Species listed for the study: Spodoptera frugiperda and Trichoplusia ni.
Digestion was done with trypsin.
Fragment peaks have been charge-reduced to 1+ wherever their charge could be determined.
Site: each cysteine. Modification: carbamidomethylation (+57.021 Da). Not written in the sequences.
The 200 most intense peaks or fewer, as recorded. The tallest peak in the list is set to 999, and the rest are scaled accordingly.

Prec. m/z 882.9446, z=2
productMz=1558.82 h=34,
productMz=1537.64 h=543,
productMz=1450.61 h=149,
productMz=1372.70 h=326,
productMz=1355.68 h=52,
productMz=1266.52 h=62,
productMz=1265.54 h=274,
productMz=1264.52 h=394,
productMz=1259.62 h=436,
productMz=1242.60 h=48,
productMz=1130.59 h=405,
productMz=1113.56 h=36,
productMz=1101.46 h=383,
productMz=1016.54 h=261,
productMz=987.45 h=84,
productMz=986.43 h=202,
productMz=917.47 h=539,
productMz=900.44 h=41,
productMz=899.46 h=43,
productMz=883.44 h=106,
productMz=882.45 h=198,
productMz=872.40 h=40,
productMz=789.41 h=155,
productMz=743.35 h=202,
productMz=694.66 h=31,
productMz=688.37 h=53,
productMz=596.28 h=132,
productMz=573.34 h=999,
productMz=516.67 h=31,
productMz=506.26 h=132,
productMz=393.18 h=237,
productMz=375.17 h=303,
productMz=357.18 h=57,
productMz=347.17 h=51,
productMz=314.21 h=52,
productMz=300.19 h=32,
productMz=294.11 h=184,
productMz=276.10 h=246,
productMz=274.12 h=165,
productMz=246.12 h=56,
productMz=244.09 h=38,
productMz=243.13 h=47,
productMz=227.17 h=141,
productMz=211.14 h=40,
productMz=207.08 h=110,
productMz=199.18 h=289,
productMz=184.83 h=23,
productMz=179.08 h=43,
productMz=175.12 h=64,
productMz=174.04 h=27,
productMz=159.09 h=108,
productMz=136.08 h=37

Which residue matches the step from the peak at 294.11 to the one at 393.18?
Gap: 99.07 | Match: valine (V) | Residue mass: 99.07

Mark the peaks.
y5 at 573.34 | y8 at 917.47 | y11 at 1259.62 | y10 at 1130.59 | y12 at 1372.70 | b3-H2O at 375.17 | y9 at 1016.54 | b2-H2O at 276.10 | b3 at 393.18 | b2 at 294.11 | y7 at 789.41 | b4 at 506.26 | b1 at 207.08 | y1 at 175.12 | internal LEN at 357.18 | y6 at 688.37 | y12-NH3 at 1355.68 | y11-NH3 at 1242.60 | internal LE at 243.13 | y8-H2O at 899.46 | a1 at 179.08 | y8-NH3 at 900.44 | internal EN at 244.09 | imm. Y at 136.08 | y10-NH3 at 1113.56 | y14 at 1558.82 | internal SVL at 300.19

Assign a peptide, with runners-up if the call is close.
[Carbamyl]-YSVLENVQTDPTSLR
Certainty: probable, 90%

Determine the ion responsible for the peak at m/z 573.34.
The ion observed at m/z 573.34 is y5. It represents the last 5 residues (PTSLR), charge 1+.

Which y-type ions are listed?
y1, y5, y6, y7, y8, y9, y10, y11, y12 and y14.